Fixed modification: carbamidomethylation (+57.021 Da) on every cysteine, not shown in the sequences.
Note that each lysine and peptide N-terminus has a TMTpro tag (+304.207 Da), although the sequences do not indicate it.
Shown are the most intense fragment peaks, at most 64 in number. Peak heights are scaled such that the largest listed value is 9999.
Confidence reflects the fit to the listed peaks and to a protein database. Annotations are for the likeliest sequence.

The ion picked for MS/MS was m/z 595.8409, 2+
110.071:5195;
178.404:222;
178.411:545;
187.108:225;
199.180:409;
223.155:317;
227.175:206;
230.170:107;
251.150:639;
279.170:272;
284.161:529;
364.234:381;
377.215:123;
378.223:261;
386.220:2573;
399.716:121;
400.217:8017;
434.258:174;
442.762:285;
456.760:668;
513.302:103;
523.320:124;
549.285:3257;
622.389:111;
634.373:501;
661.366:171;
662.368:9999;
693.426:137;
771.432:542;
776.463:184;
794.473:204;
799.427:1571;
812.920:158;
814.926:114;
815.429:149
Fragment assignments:
| m/z | ion |
|---|---|
| 279.170 | y2 +LF |
| 434.258 | b1 +E |
| 549.285 | b2 +D |
| 662.368 | b3 +L |
| 799.427 | b4 +H |
| 400.217 | b4^2 |
| 456.760 | b5^2 +I |
| 513.302 | b6^2 +L |
| 634.373 | a3 |
| 771.432 | a4 |
| 199.180 | internal IL-CO |
| 223.155 | internal LH-CO |
| 227.175 | internal IL |
| 251.150 | internal LH |
| 364.234 | internal LHI |
| 110.071 | Imm-H |
Possible peptides:
#1 EDLHILF (95%)
Formula: C50[13C]7H88N10[15N]2O15
Calculated mass: 1189.6668 Da
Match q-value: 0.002
Protein's organism: Homo sapiens
Specificity: one end was not made by the enzyme
Order taken from the database: none

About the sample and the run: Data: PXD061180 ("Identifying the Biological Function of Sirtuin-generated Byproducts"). Taxonomy: Homo sapiens. Recorded for this sample: strain: HCT116; material: cell lysate; extract: soluble fraction after 48-58 °C heat gradient; multiplexed treatments: water control, O-acetyl-ADP-ribose, ADP-ribose, nicotinamide, NAD, AMP (1 mM each). Proteins were subjected to digestion with trypsin. Spectra were recorded on Orbitrap Fusion Lumos using HCD fragmentation.